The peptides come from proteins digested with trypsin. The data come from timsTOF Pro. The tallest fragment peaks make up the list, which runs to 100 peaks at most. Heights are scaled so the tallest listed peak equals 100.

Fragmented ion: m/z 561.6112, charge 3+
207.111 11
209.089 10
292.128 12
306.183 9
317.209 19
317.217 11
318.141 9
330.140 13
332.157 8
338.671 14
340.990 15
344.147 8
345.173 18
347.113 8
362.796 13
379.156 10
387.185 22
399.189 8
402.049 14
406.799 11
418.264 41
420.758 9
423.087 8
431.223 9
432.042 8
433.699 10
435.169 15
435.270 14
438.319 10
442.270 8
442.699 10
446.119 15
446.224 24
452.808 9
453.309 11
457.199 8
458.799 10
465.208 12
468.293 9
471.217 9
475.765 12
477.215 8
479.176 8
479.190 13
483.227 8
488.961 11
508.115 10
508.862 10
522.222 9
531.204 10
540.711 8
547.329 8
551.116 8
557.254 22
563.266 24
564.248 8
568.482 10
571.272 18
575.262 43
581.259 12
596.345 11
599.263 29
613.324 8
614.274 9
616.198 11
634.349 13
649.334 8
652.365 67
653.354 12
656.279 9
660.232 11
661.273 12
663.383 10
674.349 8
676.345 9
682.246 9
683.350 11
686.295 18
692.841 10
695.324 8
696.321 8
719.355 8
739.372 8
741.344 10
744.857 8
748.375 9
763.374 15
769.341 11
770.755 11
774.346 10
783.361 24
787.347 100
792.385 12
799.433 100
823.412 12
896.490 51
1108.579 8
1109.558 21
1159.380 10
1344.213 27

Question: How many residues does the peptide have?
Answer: A total of 15 residues.

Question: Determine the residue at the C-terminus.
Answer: The residue is lysine (K).

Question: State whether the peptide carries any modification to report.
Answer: No, there is none to report.

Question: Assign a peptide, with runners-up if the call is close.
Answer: TSEKEPDPFSFTIGK, probability 0.99

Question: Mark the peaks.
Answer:
799.43: y7
787.35: b7
652.37: y6
896.49: y8
575.26: b5
418.26: y4
446.22: b4
557.25: b5-H2O
387.19: internal EKE
345.17: internal SEK
634.35: y6-H2O
317.22: y3
769.34: b7-H2O
683.35: y12²⁺
433.70: b8-H2O²⁺
442.70: b8²⁺
739.37: y13-NH3²⁺
1108.58: y10
332.16: internal PFS
547.33: y5-H2O
674.35: y12-H2O²⁺

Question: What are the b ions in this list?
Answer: b4, b5, b7 and b8.

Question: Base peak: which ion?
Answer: That's y7 at m/z 799.433, in other words the last 7 residues (FSFTIGK), charge 1+.